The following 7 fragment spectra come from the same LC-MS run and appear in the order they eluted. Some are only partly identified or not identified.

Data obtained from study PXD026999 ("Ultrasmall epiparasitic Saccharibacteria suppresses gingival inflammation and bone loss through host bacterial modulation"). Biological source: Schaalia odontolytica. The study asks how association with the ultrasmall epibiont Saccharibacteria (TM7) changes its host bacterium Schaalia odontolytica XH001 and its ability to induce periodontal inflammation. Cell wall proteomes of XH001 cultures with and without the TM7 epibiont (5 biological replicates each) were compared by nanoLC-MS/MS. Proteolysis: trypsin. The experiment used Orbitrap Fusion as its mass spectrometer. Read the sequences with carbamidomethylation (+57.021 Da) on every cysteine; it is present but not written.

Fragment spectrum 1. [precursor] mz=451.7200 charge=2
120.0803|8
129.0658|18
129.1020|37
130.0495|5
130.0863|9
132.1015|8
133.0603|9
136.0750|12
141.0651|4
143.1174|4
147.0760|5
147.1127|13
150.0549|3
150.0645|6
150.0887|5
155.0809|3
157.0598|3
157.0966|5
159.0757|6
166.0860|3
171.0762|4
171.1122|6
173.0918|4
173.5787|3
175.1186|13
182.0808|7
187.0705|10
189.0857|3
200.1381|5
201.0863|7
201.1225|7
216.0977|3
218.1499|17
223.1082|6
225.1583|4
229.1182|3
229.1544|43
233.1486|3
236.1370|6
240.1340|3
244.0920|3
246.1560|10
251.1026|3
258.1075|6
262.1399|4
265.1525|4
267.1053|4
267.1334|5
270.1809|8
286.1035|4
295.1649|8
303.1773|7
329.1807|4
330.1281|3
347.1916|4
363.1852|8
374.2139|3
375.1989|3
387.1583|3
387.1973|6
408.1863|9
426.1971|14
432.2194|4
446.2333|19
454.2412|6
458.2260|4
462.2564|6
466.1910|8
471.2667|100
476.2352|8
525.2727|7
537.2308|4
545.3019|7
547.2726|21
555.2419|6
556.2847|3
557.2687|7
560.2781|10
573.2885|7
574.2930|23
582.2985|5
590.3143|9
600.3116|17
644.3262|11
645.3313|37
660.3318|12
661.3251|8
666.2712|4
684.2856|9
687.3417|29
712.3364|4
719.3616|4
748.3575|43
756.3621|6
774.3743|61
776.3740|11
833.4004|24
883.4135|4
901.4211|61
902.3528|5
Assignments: y1 +R (175.1186), y2 +Q (303.1773), y3 +A (374.2139), y4 +P (471.2667), y4(2+) (236.1370), y5 +E (600.3116), y6 +S (687.3417), y7 +S (774.3743), b2 +GA (129.0658), b3 +S (216.0977), y4-NH3 (454.2412), y5-H2O (582.2985), y7-H2O (756.3621), EPAQ internal (426.1971)
Likeliest peptide: GASSEPAQR [0.98]
Error: +0.1 ppm | Explained intensity: 27%

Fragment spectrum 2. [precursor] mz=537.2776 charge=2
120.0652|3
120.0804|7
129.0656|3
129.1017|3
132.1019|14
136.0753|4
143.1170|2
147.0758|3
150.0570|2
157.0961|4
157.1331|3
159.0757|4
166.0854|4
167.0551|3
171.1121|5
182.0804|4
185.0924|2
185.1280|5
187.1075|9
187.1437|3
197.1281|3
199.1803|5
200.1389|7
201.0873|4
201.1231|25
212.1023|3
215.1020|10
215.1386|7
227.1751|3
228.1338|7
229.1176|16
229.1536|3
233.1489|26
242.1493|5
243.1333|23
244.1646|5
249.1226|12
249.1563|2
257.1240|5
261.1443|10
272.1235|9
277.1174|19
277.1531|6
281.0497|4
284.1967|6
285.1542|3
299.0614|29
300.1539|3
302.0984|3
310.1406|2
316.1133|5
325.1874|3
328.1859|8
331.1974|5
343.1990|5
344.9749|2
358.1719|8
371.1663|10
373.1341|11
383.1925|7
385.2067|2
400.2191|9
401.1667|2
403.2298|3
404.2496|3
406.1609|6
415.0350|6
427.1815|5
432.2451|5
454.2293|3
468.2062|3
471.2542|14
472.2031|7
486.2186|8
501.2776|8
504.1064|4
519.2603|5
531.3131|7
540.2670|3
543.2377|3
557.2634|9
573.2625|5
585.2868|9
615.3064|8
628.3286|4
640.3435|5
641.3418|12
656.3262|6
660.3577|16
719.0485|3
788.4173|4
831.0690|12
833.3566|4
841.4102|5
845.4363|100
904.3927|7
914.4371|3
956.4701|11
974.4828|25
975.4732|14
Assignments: y2 +PK (244.1646), y3 +S (331.1974), y4 +T (432.2451), y5 +V (531.3131), y6 +E (660.3577), y7 +Q (788.4173), y8 +G (845.4363), y9 +E (974.4828), b2 +VE (229.1176), b5 +GQE (543.2377), y1-H2O (129.1017), y9-H2O (956.4701), a2 (201.1231), VTSP internal (385.2067)
Likeliest peptide: VEGQEVTSPK [0.99]
Error: +0.6 ppm | Explained intensity: 29%

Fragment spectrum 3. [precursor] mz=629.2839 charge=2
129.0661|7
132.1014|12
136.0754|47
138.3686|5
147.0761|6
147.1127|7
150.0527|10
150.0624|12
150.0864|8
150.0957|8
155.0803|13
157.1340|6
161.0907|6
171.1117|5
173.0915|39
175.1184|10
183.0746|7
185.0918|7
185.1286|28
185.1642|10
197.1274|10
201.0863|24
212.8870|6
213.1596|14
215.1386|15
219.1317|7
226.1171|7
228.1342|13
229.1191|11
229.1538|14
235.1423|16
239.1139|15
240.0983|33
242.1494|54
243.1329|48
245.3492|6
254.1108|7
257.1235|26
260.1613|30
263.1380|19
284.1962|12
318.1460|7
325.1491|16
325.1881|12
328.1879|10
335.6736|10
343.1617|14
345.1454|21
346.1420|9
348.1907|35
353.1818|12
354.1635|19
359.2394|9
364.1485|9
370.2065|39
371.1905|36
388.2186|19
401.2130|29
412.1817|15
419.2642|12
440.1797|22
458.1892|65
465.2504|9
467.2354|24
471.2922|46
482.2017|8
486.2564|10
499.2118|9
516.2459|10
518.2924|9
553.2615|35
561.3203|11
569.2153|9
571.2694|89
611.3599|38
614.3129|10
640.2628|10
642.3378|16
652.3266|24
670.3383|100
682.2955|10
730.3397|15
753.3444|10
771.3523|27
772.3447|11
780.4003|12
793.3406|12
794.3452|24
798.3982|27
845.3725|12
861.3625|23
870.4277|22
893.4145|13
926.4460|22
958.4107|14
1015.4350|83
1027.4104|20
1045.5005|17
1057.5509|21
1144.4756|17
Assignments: y1 +R (175.1184), y3 +PE (401.2130), y4 +D (516.2459), y7 +SEE (861.3625), y8 +P (958.4107), y9 +G (1015.4350), y10 +E (1144.4756), b2 +IE (243.1329), y4-NH3 (499.2118), a2 (215.1386)
Likeliest peptide: IEGPSEEDPER [0.90]
Error: +0.9 ppm | Explained intensity: 13%

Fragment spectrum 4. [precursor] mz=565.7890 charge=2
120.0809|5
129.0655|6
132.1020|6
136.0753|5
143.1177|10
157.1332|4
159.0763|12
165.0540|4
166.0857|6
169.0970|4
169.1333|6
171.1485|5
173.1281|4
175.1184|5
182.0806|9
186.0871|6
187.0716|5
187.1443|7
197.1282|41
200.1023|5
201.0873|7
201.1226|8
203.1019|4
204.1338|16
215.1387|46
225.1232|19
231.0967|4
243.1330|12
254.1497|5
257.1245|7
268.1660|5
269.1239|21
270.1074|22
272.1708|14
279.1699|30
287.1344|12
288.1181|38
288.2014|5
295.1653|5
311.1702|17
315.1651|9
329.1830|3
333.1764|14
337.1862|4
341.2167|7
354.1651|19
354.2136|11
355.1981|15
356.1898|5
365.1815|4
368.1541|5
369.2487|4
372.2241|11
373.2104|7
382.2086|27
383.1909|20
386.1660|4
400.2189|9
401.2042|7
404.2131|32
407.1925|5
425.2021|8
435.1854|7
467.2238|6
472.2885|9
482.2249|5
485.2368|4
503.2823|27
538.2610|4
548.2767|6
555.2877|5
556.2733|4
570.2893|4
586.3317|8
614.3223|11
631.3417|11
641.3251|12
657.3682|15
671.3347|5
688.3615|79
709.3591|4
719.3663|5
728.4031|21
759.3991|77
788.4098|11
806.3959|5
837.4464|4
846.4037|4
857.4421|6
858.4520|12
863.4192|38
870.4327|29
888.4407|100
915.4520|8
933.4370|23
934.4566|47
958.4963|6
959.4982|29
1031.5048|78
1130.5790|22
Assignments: y1 +R (175.1184), y2 +I (288.2014), y7 (719.3663), y8 +S (806.3959), y9 +G (863.4192), y10 +A (934.4566), y11 +P (1031.5048), b2 +VP (197.1282), b3 +A (268.1660), y3-NH3 (400.2189), y6-H2O (614.3223), a2 (169.1333), p (1130.5790)
Likeliest peptide: VPAGSSSGAEIR [0.80]

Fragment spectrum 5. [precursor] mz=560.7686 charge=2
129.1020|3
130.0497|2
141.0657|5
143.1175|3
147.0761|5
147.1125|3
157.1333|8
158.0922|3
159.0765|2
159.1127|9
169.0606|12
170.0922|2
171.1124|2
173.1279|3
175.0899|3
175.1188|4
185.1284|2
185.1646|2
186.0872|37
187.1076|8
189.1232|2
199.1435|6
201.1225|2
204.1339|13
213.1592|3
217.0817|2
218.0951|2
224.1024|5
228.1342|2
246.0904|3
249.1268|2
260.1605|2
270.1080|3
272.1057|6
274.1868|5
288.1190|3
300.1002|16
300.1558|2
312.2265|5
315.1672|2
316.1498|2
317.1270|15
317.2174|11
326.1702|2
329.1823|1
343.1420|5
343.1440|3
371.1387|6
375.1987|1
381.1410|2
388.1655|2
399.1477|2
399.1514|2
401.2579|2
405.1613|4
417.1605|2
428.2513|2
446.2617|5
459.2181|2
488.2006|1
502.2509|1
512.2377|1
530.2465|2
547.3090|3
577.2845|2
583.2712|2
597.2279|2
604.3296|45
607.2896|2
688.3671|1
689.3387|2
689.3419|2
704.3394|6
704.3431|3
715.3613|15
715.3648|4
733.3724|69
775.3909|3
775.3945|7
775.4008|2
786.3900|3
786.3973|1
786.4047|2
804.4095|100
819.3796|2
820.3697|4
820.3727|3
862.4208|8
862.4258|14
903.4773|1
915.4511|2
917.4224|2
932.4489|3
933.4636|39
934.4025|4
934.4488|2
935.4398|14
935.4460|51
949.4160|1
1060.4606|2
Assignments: y1 +K (147.1125), y2 +G (204.1339), y3 +I (317.2174), y4 +E (446.2617), y5 +T (547.3090), y6 +G (604.3296), y7 +E (733.3724), y8 +A (804.4095), y9 +M (935.4460), b2 +AN (186.0872), b3 +M (317.1270), b4 +A (388.1655), y1-H2O (129.1020), y2-NH3 (187.1076), y4-H2O (428.2513), y7-H2O (715.3613), y8-H2O (786.3973), y9-H2O(2+) (459.2181), b2-NH3 (169.0606), b3-NH3 (300.1002), b4-NH3 (371.1387), a2 (158.0922), GT-H2O internal (141.0657), IG-CO internal (143.1175), GT internal (159.0765), IG internal (171.1124), NM-CO internal (218.0951), NM internal (246.0904), EGT-H2O internal (270.1080), EGT internal (288.1190), EIG internal (300.1558), EGTE internal (417.1605)
Likeliest peptide: ANMAEGTEIGK [0.99]
Error: -0.3 ppm | Explained intensity: 64% | Protein: Adenylate kinase (adk, A0A2X0U0Y8)

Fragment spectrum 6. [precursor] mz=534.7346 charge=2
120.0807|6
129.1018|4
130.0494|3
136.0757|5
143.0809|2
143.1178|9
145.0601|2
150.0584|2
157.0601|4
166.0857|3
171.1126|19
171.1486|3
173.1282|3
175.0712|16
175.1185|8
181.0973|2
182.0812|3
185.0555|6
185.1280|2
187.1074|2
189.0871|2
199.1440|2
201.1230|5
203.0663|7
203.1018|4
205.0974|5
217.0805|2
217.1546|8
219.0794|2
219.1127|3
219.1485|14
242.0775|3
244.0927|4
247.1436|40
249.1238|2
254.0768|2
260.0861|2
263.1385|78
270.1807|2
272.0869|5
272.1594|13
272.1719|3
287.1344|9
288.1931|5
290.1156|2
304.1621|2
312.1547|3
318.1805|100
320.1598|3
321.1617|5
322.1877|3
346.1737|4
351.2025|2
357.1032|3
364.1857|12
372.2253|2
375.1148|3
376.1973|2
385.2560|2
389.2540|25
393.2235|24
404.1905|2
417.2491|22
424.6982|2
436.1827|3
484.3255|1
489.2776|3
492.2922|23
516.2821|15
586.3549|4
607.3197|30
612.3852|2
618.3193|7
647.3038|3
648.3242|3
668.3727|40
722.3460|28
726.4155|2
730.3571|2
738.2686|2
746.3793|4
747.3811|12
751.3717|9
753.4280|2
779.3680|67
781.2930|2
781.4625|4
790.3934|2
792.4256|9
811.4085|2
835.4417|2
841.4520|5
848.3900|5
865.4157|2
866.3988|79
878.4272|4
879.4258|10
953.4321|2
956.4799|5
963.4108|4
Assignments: y1 +R (175.1185), y2 +F (322.1877), y3 +A (393.2235), y4 +V (492.2922), y5 +D (607.3197), y5(2+) (304.1621), y6 +D (722.3460), y7 +G (779.3680), y8 +S (866.3988), y9 +S (953.4321), b2 +DS (203.0663), y3-NH3 (376.1973), y8-H2O (848.3900), y8-H2O(2+) (424.6982), b2-H2O (185.0555), b3-H2O (272.0869), a2 (175.0712), SGD-H2O internal (242.0775), SGD internal (260.0861), VAF internal (318.1805), SGDD internal (375.1148), Imm-F (120.0807)
Likeliest peptide: DSSGDDVAFR [0.99]
Error: +2.5 ppm | Explained intensity: 45%

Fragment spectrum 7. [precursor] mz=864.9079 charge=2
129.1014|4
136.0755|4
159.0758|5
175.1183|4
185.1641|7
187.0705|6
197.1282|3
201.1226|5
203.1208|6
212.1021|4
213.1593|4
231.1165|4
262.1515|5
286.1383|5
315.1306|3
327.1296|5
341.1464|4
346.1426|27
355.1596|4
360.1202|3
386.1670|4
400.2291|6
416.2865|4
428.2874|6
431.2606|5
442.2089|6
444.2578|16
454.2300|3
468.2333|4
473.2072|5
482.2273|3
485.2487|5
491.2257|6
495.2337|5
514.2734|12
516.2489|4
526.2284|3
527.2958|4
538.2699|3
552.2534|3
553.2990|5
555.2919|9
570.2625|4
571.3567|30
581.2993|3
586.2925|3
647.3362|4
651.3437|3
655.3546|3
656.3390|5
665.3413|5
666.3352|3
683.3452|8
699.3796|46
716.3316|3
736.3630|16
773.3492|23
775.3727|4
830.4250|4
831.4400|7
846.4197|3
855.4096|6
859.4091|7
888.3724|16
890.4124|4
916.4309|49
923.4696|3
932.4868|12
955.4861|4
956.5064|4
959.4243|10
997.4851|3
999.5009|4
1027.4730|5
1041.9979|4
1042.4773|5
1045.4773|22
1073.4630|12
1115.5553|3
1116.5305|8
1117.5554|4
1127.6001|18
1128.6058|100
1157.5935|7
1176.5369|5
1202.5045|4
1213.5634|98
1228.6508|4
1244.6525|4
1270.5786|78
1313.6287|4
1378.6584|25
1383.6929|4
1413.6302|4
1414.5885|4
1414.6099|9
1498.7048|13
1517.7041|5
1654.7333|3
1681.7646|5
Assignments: none
Likeliest peptide: unassigned